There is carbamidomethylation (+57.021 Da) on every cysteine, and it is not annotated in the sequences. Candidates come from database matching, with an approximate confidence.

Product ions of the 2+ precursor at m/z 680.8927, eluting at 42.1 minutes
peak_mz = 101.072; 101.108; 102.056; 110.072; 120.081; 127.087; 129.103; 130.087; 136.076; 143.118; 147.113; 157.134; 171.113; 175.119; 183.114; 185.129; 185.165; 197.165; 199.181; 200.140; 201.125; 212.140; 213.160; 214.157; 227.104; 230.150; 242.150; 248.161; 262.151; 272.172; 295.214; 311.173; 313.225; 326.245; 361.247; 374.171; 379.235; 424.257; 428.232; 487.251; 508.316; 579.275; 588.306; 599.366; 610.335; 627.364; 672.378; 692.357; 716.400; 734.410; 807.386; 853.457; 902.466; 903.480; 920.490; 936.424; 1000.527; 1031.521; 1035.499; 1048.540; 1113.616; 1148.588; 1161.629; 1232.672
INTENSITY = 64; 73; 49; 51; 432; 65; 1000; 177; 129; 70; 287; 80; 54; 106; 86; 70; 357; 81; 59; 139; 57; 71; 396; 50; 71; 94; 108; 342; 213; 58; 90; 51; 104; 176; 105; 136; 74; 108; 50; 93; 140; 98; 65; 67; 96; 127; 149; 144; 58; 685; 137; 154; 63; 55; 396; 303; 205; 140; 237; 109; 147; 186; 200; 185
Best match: KALQWPEFLTK
Reliability: 90%
Elemental formula: C66H101N15O16 | Monoisotopic mass: 1359.7551 Da | Precursor mass error: +11.6 ppm | Explained intensity: 66% | Bonds covered: 9 of 10
Peaks accounted for:
imm Q 101.072
a1 101.108
imm E 102.056
imm F 120.081
y1-H2O 129.103
y1-NH3 130.087
y1 147.113
internal AL-CO 157.134
b2-NH3 183.114
internal AL 185.129
b2 200.140
internal LQ-CO 214.157
internal PE 227.104
y2-H2O 230.150
internal LQ 242.150
y2 248.161
b3-H2O 295.214
b3 313.225
y3 361.247
internal PEF 374.171
b4-NH3 424.257
internal LQW 428.232
y4 508.316
internal PEFLT 588.306
a5 599.366
b5-NH3 610.335
b5 627.364
precursor-NH3 2+ 672.378
y6-H2O 716.400
y6 734.410
b7 853.457
y7 920.490
b8 1000.527
y8-NH3 1031.521
y8 1048.540
b9 1113.616
y9 1161.629
y10 1232.672
Apparently also in the isolation window: VLLVEDLTTDSR, charge 2, m/z 680.87; its peaks: y1 175.119, b2 213.160, y2 262.151, b3 326.245, y5 579.275, y6 692.357, y7 807.386, y8 936.424, y9 1035.499, y10 1148.588

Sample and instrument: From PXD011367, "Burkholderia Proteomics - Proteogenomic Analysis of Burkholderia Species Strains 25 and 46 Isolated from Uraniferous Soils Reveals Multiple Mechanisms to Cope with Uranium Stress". The sample under study is from Burkholderia sp. H5.7(2011). Recorded for this sample: strain: SRS-46; genome: SAMN08567954; material: cells; treatment: uranyl nitrate; dose: 1000 µM uranium; time: 1 day; medium: 4 M medium with 0.04% yeast extract. For digestion, trypsin was used. The measurements were made on Q Exactive.